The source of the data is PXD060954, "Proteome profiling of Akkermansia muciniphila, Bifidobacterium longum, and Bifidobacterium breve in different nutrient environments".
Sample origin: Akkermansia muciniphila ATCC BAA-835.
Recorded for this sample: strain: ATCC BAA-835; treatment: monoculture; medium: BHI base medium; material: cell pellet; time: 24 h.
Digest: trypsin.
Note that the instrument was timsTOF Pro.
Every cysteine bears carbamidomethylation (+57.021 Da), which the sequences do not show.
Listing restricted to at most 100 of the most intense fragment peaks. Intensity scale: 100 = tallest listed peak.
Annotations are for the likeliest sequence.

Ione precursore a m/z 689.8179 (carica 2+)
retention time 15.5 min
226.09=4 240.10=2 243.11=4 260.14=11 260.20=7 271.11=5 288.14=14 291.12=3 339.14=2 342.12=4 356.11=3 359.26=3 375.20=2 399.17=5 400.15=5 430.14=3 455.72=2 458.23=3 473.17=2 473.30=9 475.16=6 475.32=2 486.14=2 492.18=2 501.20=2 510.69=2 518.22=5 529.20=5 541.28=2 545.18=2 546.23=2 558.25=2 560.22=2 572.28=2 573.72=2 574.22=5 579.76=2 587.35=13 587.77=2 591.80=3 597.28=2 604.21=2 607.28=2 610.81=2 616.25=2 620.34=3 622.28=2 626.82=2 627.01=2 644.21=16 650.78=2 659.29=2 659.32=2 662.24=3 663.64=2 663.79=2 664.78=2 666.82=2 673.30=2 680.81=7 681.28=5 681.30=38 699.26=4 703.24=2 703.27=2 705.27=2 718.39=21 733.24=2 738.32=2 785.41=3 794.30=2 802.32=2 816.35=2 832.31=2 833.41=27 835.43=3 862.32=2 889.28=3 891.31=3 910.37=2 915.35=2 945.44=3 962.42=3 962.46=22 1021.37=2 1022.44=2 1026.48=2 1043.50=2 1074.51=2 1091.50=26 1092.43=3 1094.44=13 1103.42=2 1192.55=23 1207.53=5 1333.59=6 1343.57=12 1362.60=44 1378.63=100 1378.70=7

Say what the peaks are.
p	1378.63
p-NH3(2+)	681.30
y7	833.41
y9	1091.50
y10	1192.55
y8	962.46
y6	718.39
b2	288.14
y5	587.35
a2	260.14
y4	473.30
y2	260.20
p-H2O(2+)	680.81
int TEED	475.16
b3-H2O	399.17
a4	518.22
y3	359.26
y8-NH3	945.44
y10-H2O(2+)	587.77
b4	546.23

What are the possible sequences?
WTEEDMNNVIK
Estimated probability: 99%
Could also be: none close

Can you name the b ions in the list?
b2 and b4.